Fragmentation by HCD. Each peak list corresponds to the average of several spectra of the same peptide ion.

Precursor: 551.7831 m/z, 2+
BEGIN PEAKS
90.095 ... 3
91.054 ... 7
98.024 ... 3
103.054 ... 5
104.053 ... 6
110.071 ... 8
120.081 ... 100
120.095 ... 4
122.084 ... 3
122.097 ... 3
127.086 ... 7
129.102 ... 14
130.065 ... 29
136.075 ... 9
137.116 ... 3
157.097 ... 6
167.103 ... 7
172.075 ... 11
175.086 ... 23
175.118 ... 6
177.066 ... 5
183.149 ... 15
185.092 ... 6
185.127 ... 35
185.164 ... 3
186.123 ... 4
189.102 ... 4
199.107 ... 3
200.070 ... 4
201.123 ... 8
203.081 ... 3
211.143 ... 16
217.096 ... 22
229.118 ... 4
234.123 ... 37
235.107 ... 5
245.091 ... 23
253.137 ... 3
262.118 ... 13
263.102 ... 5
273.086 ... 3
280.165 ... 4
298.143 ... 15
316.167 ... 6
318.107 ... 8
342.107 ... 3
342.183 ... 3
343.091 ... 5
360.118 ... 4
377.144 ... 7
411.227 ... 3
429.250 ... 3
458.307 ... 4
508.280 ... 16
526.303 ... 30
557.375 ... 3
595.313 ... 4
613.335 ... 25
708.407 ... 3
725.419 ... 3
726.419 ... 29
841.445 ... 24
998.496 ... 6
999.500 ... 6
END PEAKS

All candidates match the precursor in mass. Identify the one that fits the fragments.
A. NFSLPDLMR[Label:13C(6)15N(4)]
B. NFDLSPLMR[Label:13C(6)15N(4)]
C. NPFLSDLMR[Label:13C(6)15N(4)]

Answer: B

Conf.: secure
Peak labels:
104.053,immonium M
120.081,immonium F
157.097,internal-SP-CO
183.149,internal-PL-CO
185.092,internal-SP
185.127,y1
201.123,internal-LS
211.143,internal-PL
229.118,internal-DL
234.123,a2
235.107,internal-FD-CO
245.091,b2-NH3
262.118,b2
263.102,internal-FD
316.167,y2
342.183,internal-PLM
360.118,b3-NH3
377.144,b3
429.250,y3
526.303,y4
613.335,y5
708.407,y6-H2O
726.419,y6
841.445,y7